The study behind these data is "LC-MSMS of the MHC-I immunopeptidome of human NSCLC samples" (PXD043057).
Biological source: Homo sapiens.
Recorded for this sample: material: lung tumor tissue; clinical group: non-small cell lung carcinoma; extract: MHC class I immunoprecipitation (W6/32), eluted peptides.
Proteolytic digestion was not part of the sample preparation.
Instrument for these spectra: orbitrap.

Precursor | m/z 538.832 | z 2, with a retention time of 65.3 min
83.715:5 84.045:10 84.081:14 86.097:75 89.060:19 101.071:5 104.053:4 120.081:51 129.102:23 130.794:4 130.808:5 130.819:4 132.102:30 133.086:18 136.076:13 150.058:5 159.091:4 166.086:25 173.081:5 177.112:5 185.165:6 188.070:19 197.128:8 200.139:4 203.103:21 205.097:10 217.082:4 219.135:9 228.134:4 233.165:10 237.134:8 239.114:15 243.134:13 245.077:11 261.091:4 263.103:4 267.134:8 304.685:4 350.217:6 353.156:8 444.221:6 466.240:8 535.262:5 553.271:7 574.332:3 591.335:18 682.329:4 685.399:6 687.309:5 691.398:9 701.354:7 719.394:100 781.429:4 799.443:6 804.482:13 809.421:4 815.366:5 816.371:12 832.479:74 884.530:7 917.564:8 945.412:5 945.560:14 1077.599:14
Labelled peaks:
y1+: 132.102
b5+: 591.335
b6+: 719.394
b7+: 832.479
b8+: 945.560
a6+: 691.398
a7+: 804.482
a8+: 917.564
imm. Q-NH3: 84.045
imm. L/I: 86.097
imm. Q: 101.071
Matches: {"RSLPHQLLL": "90%"}
Elemental formula: C49H85N15O12
Theoretical neutral mass: 1075.6502 Da
Cleavages seen: 4 of 8
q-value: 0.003
Protein's organism: Homo sapiens
Stretches of unproven order: R1-H5